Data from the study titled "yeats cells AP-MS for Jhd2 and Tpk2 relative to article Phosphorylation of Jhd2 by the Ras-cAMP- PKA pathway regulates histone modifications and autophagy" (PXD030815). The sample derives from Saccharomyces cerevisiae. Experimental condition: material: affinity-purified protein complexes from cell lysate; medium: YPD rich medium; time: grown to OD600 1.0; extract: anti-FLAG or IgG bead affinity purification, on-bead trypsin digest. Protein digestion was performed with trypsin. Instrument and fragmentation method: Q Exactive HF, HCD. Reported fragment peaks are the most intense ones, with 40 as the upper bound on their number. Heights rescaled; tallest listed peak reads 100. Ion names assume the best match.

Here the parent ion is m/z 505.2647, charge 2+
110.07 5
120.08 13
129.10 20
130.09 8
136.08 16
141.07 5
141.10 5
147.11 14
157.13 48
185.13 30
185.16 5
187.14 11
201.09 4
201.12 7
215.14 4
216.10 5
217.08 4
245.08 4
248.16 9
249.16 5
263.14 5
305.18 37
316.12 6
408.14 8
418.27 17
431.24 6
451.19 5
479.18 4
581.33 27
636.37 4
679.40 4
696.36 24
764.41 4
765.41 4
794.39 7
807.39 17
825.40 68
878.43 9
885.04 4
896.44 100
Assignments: {"147.11": "y1+", "248.16": "y2+", "305.18": "y3+", "418.27": "y4+", "581.33": "y5+", "696.36": "y6+", "825.40": "y7+", "896.44": "y8+", "185.13": "b2+", "129.10": "y1-H2O+", "130.09": "y1-NH3+", "201.12": "y4-NH3++", "807.39": "y7-H2O+", "878.43": "y8-H2O+", "157.13": "a2+", "201.09": "AE internal", "217.08": "ED-CO internal", "245.08": "ED internal", "316.12": "AED internal", "408.14": "EDY internal", "479.18": "AEDY internal", "136.08": "imm(Y)"}
Interpretation: IAEDYLGTK 99%
Modified residues: none; Theoretical neutral mass: 1008.5128 Da; Error: +2.0 ppm; Organism: Saccharomyces cerevisiae; Residues the ladder does not order: none